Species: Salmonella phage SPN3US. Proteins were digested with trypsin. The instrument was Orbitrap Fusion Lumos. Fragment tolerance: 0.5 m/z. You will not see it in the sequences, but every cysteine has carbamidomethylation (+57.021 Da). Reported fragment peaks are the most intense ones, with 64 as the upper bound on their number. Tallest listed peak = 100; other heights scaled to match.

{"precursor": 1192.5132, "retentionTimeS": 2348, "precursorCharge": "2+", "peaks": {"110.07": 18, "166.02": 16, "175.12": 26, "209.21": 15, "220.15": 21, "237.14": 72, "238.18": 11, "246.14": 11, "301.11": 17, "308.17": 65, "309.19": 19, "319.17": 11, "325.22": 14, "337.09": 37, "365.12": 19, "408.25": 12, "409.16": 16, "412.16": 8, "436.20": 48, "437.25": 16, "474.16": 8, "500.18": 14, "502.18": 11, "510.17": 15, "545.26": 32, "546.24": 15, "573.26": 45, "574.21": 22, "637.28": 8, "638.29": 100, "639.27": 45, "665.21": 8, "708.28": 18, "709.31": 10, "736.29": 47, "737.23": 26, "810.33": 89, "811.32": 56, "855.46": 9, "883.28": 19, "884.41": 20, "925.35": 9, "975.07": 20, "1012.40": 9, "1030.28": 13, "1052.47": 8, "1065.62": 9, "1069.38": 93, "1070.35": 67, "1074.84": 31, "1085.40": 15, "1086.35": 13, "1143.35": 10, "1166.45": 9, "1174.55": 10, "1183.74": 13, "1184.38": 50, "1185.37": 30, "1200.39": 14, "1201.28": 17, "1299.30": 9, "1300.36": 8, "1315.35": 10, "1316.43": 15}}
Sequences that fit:
  VHAQHYFSDDN[Deamidated]GSDGDKTYAR [near certain]
Elemental formula: C101H142N30O38
Calculated monoisotopic mass: 2383.0101 Da
Mass error: +0.7 ppm
Cleavages seen: 17 of 20
Residues whose order the peaks leave open: V1-H2, S8-D9, G15-D16
Annotated peaks:
175.12 → y1 +R
246.14 → y2 +A
409.16 → y3 +Y
510.17 → y4 +T
638.29 → y5 +K
810.33 → y7 +GD
925.35 → y8 +D
1012.40 → y9 +S
1069.38 → y10 +G
1184.38 → y11 +N[Deamidated]
1299.30 → y12 +D
975.07 → y17++
1074.84 → y19++ +AQ
237.14 → b2 +VH
308.17 → b3 +A
436.20 → b4 +Q
573.26 → b5 +H
736.29 → b6 +Y
883.28 → b7 +F
1085.40 → b9 +SD
1200.39 → b10 +D
1315.35 → b11 +N[Deamidated]
1052.47 → y10-NH3
1166.45 → y11-H2O
209.21 → a2
408.25 → a4
545.26 → a5
708.28 → a6
855.46 → a7
1183.74 → prec-H2O++
110.07 → Imm-H
437.25 → b4 M+1
574.21 → b5 M+1
639.27 → y5 M+1
737.23 → b6 M+1
811.32 → y7 M+1
1070.35 → y10 M+1
1086.35 → b9 M+1
1185.37 → y11 M+1
1300.36 → y12 M+1